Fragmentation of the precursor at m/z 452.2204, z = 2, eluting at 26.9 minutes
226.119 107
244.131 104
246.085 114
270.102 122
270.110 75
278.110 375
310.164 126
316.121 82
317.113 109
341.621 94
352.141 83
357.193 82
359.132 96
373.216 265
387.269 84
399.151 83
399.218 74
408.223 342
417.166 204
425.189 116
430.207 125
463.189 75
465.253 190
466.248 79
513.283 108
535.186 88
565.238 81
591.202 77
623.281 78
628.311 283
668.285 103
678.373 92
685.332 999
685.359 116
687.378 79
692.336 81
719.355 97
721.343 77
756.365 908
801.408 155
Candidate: FAGYGFNK
Conf.: 99%
Runners-up: n/a
Monoisotopic mass: 902.4287 Da
Share of listed intensity explained: 43%
Cleavages seen: 5 of 7
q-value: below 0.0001
From protein: DNA polymerase III subunit alpha (dnaE1, B8GWS6)
Position in protein: 744-751
Peak identities:
  244.131 y2-NH3
  408.223 y3
  465.253 y4
  628.311 y5
  685.332 y6
  756.365 y7

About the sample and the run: The specimen is from Caulobacter vibrioides NA1000. Sample conditions: strain: NA1000; material: whole cells. The digestion used trypsin. Data acquired on timsTOF Pro.